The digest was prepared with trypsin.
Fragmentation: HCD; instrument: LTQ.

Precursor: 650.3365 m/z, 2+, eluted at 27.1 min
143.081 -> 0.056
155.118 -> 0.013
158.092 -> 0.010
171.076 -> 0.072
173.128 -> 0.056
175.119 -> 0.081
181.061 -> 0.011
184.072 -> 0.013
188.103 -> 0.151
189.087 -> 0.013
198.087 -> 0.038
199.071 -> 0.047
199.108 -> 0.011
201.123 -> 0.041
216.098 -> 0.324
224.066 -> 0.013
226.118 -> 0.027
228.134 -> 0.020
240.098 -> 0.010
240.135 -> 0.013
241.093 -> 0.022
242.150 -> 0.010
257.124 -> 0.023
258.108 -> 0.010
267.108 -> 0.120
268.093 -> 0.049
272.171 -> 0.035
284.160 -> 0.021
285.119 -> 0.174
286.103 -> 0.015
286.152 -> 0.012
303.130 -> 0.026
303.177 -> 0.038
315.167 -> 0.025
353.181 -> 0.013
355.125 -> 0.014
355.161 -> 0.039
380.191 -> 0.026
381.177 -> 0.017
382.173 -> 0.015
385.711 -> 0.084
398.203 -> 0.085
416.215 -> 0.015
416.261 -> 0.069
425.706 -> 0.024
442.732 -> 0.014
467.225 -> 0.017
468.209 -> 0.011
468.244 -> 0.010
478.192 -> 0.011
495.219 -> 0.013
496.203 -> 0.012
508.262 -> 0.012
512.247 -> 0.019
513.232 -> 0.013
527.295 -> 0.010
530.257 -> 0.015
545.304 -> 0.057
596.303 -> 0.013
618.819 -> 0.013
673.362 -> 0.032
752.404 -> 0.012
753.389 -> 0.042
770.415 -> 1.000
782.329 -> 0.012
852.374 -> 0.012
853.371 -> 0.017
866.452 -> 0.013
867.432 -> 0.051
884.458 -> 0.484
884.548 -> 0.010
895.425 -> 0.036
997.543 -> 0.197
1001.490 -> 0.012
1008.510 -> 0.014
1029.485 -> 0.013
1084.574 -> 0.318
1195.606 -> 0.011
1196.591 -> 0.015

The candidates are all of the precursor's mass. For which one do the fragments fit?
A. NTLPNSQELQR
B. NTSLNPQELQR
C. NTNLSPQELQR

It is B, NTSLNPQELQR. In terms of matched b and y ions, the counts are 7 for A, 15 for B and 10 for C.

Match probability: 99%
Fragment ions: y1-NH3 158.092, internal TS-H2O 171.076, internal SL-CO 173.128, y1 175.119, a2 188.103, internal TS 189.087, b2-H2O 198.087, b2-NH3 199.071, internal SL 201.123, b2 216.098, internal PQ 226.118, internal LN 228.134, internal QE-H2O 240.098, internal LQ 242.150, internal QE 258.108, b3-H2O 285.119, b3-NH3 286.103, y2-NH3 286.152, b3 303.130, y2 303.177, internal SLN 315.167, internal PQE 355.161, y6++ 385.711, b4-H2O 398.203, b4 416.215, y3 416.261, y7++ 442.732, internal PQEL 468.244, b5-H2O 512.247, b5-NH3 513.232, y4-H2O 527.295, b5 530.257, y4 545.304, internal PQELQ 596.303, y5 673.362, y6-H2O 752.404, y6-NH3 753.389, y6 770.415, y7-H2O 866.452, y7-NH3 867.432, y7 884.458, y8 997.543, y9 1084.574